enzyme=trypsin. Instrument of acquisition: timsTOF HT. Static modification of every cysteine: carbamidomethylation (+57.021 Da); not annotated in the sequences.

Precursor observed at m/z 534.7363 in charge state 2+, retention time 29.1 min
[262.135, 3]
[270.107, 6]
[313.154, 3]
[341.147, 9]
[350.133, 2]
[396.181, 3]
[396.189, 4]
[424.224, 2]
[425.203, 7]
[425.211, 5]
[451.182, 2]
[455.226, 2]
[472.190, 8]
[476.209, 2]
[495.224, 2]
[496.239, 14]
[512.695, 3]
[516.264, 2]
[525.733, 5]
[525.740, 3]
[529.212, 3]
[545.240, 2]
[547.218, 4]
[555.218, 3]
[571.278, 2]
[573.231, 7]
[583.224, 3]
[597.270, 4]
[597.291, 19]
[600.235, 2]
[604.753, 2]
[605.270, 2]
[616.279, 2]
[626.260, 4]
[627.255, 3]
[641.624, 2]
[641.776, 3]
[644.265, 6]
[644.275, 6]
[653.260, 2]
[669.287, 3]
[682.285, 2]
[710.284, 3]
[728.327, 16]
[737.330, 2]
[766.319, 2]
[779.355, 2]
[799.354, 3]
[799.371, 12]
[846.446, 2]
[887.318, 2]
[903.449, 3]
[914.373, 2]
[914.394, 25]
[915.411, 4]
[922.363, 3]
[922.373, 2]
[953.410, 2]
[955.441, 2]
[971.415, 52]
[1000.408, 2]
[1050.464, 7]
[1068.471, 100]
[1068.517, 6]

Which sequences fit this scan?
PGDAMTAYDK
Assignment confidence: 0.99
Runners-up: none

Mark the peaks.
262.135 y2, 425.203 y3, 496.239 y4, 597.291 y5, 728.327 y6, 799.371 y7, 914.394 y8, 971.415 y9, 270.107 b3, 341.147 b4, 472.190 b5, 573.231 b6, 644.275 b7, 922.363 b9, 953.410 y9-H2O, 555.218 b6-H2O, 626.260 b7-H2O, 545.240 a6, 616.279 a7, 525.733 parent-H2O^2, 1068.471 parent, 350.133 internal AYD, 451.182 internal TAYD

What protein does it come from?
Tetratricopeptide repeat protein (D1631_17585, A0A3M7TKP4), residues 185 to 194 (shared; other genes: 1).

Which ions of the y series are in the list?
y2, y3, y4, y5, y6, y7, y8 and y9.

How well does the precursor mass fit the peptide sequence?
The error is -1.2 ppm, given a calculated m/z of 534.7370.